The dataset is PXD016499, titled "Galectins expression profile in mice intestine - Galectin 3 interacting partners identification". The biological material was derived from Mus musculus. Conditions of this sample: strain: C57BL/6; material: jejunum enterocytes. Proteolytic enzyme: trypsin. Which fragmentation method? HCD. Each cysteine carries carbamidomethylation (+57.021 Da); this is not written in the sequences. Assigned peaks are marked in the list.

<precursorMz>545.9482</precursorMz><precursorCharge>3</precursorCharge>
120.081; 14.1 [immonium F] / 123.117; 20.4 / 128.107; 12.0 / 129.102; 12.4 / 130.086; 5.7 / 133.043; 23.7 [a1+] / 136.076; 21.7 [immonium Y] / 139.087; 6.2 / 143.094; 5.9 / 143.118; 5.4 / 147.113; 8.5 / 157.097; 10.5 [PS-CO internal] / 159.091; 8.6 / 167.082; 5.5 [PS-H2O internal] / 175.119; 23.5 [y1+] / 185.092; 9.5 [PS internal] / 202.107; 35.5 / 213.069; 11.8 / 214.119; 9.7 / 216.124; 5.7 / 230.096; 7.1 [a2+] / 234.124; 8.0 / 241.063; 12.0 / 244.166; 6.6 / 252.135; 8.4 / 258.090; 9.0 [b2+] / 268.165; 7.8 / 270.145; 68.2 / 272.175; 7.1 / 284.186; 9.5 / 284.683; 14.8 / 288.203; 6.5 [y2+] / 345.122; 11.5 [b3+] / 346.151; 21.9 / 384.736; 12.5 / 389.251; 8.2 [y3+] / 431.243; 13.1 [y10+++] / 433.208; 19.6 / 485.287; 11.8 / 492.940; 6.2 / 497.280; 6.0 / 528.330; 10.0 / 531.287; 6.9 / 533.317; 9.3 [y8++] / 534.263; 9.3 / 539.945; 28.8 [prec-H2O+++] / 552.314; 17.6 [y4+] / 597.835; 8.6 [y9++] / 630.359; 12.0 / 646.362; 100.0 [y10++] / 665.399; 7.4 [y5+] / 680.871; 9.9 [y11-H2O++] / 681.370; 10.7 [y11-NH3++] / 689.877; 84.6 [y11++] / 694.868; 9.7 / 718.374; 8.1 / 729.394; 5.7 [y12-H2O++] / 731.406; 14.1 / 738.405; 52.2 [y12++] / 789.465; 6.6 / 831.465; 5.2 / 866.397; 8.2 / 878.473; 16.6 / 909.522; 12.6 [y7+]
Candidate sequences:
  CPSPERPFLYTLR: 99%
Elemental formula: C74H114N20O20S; Share of listed intensity explained: 52%; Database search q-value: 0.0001; Protein's organism: Mus musculus; Neutral mass: 1634.823 Da; Stretches of unproven order: P7-F8